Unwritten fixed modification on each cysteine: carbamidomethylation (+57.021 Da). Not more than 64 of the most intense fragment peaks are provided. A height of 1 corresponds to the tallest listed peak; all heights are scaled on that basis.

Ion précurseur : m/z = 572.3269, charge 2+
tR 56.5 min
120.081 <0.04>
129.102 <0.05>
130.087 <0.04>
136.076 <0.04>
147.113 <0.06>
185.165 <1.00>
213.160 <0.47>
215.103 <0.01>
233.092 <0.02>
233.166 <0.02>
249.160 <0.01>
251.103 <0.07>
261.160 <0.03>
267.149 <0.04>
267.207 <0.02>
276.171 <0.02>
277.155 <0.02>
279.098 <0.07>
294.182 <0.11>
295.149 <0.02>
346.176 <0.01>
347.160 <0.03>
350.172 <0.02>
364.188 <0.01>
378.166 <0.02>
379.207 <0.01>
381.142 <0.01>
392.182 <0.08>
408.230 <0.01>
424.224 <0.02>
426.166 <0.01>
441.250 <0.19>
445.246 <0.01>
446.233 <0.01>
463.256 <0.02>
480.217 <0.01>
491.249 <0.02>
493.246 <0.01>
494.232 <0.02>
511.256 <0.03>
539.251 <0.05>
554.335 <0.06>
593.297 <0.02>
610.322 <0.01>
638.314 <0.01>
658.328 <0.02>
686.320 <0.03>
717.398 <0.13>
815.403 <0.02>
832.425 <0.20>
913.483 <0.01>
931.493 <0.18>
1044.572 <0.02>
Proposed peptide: VLVN(+0.98)YIFFK
Match probability: 0.99
Elemental formula: C59H86N10O13
Precursor error: +1.5 ppm
Backbone bonds with an ion: 8 of 8
Precursor neutral mass: 1142.639 Da
Order not shown by the fragments: none
Identified fragments: 120.081 (imm. F) | 129.102 (y1-H2O) | 130.087 (y1-NH3) | 136.076 (imm. Y) | 147.113 (y1) | 185.165 (a2) | 213.160 (b2) | 215.103 (int. VN(+0.98)) | 233.166 (int. IF-CO) | 251.103 (int. N(+0.98)Y-CO) | 261.160 (int. IF) | 276.171 (y2-H2O) | 277.155 (y2-NH3) | 279.098 (int. N(+0.98)Y) | 294.182 (y2) | 378.166 (int. VN(+0.98)Y) | 392.182 (int. N(+0.98)YI) | 408.230 (int. IFF) | 424.224 (y3-NH3) | 441.250 (y3) | 491.249 (int. LVN(+0.98)Y) | 539.251 (int. N(+0.98)YIF) | 554.335 (y4) | 717.398 (y5) | 815.403 (y6-NH3) | 832.425 (y6) | 931.493 (y7) | 1044.572 (y8)

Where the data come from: Organism(s): Homo sapiens. Fragmentation | HCD.